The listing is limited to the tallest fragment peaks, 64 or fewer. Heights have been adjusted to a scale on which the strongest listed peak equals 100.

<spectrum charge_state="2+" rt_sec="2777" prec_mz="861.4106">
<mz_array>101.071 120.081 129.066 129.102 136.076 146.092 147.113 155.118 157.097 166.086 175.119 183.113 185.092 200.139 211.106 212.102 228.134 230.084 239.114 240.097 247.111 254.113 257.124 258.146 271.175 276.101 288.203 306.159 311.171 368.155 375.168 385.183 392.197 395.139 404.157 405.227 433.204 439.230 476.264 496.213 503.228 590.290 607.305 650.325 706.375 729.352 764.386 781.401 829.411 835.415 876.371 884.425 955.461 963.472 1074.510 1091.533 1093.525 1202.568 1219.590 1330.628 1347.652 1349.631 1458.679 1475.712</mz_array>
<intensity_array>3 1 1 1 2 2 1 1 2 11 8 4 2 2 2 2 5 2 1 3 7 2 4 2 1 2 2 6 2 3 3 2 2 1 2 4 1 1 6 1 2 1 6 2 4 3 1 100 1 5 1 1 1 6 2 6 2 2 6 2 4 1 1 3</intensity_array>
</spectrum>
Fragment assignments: 101.071 -> Q immonium | 175.119 -> y1 | 183.113 -> b2-CH4SO | 247.111 -> b2 | 306.159 -> y2 | 311.171 -> b3-CH4SO | 375.168 -> b3 | 385.183 -> QQQ internal | 404.157 -> M(ox)QQ internal | 405.227 -> y3 | 439.230 -> b4-CH4SO | 476.264 -> y4 | 503.228 -> b4 | 607.305 -> y5 | 706.375 -> y6 | 729.352 -> y12-H2O 2+ | 829.411 -> prec-CH4SO 2+ | 835.415 -> y7 | 963.472 -> y8 | 1074.510 -> y9-NH3 | 1091.533 -> y9 | 1202.568 -> y10-NH3 | 1219.590 -> y10 | 1330.628 -> y11-NH3 | 1347.652 -> y11 | 1458.679 -> y12-NH3 | 1475.712 -> y12
Possible peptides:
#1 VM(ox)QQQQQEVMAVMR - 0.99
PTMs: oxidation on M2; Elemental formula: C69H120N22O23S3; Calculated monoisotopic mass: 1720.8059 Da; Mass error: +0.4 ppm; Cleavages seen: 12 of 13; Organism: Drosophila melanogaster; Order taken from the database: V1-M2

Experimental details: The sample derives from Drosophila melanogaster. The digestion used trypsin. Fragmentation by HCD; spectra measured on Q Exactive.